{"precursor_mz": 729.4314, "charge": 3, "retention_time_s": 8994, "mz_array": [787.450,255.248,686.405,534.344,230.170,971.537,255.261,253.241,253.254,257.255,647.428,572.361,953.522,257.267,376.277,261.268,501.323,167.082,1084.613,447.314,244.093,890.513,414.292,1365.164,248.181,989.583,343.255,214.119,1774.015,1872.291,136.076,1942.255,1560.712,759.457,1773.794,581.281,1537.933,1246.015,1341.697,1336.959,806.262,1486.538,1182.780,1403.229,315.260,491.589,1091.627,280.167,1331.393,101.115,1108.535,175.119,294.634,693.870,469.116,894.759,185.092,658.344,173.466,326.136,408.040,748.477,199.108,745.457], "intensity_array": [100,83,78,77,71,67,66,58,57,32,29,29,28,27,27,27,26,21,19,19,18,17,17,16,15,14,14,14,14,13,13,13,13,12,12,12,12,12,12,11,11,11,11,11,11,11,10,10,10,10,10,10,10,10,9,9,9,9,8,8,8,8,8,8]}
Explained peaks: y1 +K[+229.1629] at 376.277, y2 +A at 447.314, y3 +S at 534.344, y4 +I at 647.428, y6 +NE at 890.513, y7 +V at 989.583, b1 +[+229.1629]-L at 343.255, b2 +A at 414.292, b3 +S at 501.323, b4 +A at 572.361, b5 +N at 686.405, b6 +T at 787.450, b8 +PS at 971.537, b9 +I at 1084.613, b8-18 at 953.522, a1 at 315.260, a6 at 759.457, int(PS-18) at 167.082, int(PS) at 185.092, int(TP) at 199.108, int(VN) at 214.119, int(NE) at 244.093, cleaved tag at 230.170
Potential peptides:
1) [+229.1629]-LASANTPSIIVNEISAK[+229.1629] (99%)
Modifications: a TMT 6/10/11-plex tag on the N-terminus and a TMT 6/10/11-plex tag on K17 | Formula: C91[13C]8H170N22[15N]2O30 | Precursor mass error: -0.0 ppm | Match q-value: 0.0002 | Taxon: Mytilus galloprovincialis | Precursor neutral mass: 2185.272 Da | Order not fixed by the main ion series: P7-S8, N12-E13

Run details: This sample is of Mytilus galloprovincialis origin. Proteolysis: trypsin. Data were collected on LTQ Orbitrap Elite.